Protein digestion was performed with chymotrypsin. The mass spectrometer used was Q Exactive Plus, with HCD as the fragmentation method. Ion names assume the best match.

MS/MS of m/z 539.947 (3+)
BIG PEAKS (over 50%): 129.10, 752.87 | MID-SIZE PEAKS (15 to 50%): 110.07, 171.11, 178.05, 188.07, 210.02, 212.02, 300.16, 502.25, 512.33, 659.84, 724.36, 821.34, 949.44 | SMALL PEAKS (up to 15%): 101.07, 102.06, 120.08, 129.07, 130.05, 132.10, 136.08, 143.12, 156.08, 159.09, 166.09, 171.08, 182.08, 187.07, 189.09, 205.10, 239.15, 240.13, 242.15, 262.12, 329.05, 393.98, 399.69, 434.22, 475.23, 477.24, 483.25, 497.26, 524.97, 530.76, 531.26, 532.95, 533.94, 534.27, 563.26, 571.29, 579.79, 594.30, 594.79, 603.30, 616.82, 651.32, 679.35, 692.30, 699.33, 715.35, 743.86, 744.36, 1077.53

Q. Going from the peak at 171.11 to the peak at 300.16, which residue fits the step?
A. A residue mass of 129.04, that of glutamate (E), matches the observed gap of 129.05.

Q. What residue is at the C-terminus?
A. That is glutamine (Q).

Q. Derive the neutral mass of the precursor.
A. Neutral mass = 3 × (m/z − 1.00728) = 1616.819 Da.

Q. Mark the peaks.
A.
* 434.22 = y3 +MRQ
* 563.26 = y4 +E
* 692.30 = y5 +E
* 821.34 = y6 +E
* 949.44 = y7 +K
* 475.23 = y7++
* 1077.53 = y8 +K
* 603.30 = y9++ +Q
* 659.84 = y10++ +L
* 724.36 = y11++ +E
* 752.87 = y12++ +G
* 502.25 = y12+++
* 171.11 = b2 +LG
* 300.16 = b3 +E
* 129.07 = y1-H2O
* 130.05 = y1-NH3
* 530.76 = y8-NH3++
* 594.30 = y9-H2O++
* 594.79 = y9-NH3++
* 651.32 = y10-NH3++
* 715.35 = y11-H2O++
* 743.86 = y12-H2O++
* 744.36 = y12-NH3++
* 143.12 = a2
* 533.94 = precursor-H2O+++
* 534.27 = precursor-NH3+++
* 187.07 = int GE
* 242.15 = int LQ
* 101.07 = Q immonium
* 102.06 = E immonium

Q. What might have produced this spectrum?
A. LGELQKKEEEMRQ
P(correct): 99%